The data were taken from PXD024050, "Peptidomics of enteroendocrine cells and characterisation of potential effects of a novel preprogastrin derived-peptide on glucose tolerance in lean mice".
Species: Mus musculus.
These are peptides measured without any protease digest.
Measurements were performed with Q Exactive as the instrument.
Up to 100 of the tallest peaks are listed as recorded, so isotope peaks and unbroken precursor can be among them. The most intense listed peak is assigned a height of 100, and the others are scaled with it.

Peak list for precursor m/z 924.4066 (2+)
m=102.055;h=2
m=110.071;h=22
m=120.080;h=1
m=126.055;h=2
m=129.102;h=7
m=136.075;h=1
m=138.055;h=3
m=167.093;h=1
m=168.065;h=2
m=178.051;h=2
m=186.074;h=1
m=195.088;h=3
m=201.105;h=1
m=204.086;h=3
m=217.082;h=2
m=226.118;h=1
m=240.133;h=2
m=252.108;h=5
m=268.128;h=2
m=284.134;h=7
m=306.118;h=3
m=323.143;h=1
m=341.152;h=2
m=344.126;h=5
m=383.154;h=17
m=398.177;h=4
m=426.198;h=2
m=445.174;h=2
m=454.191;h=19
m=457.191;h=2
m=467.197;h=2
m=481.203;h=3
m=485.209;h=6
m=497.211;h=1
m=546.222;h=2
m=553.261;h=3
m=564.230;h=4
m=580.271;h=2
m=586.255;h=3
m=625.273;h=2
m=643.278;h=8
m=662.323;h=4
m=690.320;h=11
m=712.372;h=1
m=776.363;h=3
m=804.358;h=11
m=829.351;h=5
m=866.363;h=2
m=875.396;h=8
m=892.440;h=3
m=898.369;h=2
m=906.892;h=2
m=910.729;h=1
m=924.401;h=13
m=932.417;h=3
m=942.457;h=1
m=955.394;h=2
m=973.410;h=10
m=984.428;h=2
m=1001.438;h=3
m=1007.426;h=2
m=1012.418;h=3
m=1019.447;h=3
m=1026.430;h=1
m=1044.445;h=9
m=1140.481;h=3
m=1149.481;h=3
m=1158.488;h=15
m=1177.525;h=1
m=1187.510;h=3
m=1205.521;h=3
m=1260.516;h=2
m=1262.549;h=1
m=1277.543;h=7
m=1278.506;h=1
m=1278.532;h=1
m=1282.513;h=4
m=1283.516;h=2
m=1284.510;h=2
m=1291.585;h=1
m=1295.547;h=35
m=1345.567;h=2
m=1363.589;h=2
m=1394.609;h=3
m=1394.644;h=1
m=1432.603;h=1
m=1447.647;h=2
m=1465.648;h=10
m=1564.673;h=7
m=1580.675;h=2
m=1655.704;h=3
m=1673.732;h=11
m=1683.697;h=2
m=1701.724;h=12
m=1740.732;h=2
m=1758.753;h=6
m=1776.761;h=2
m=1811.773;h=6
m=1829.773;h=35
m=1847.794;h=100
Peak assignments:
ion	m/z
y3 +HGA	284.134
y4 +G	341.152
y5 +G	398.177
y6 +S	485.209
y7 +T	586.255
y8 +G	643.278
y9 +W	829.351
y11 +GS	973.410
y12 +A	1044.445
y13 +N	1158.488
y14 +H	1295.547
y15 +V	1394.609
y16 +A	1465.648
y17 +D	1580.675
b3 +[Gln->pyro-Glu]-QGV	268.128
b4 +D	383.154
b5 +A	454.191
b6 +V	553.261
b7 +H	690.320
b8 +N	804.358
b9 +A	875.396
b10 +G	932.417
b11 +S	1019.447
b12 +W	1205.521
b13 +G	1262.549
b14 +T	1363.589
b17 +SGG	1564.673
b18 +H	1701.724
b19 +G	1758.753
y4-H2O	323.143
y6-H2O	467.197
y8-H2O	625.273
y10-H2O	898.369
y11-H2O	955.394
y12-H2O	1026.430
y13-H2O	1140.481
y14-H2O	1277.543
y16-H2O	1447.647
b11-H2O	1001.438
b12-H2O	1187.510
b19-H2O	1740.732
a3	240.133
a5	426.198
a7	662.323
a8	776.363
a18	1673.732
precursor²⁺	924.401
precursor	1847.794
internal GH-CO	167.093
internal GH	195.088
internal HN	252.108
imm. H	110.071
Proposed sequence: [Gln->pyro-Glu]-QGVDAVHNAGSWGTSGGHGA (0.99)
Modifications: cyclisation to pyroglutamate on the N-terminus | Chemical formula: C77H110N26O28 | Share of listed intensity explained: 75% | Bond coverage: 17 of 19 | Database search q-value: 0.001 | Protein's organism: Mus musculus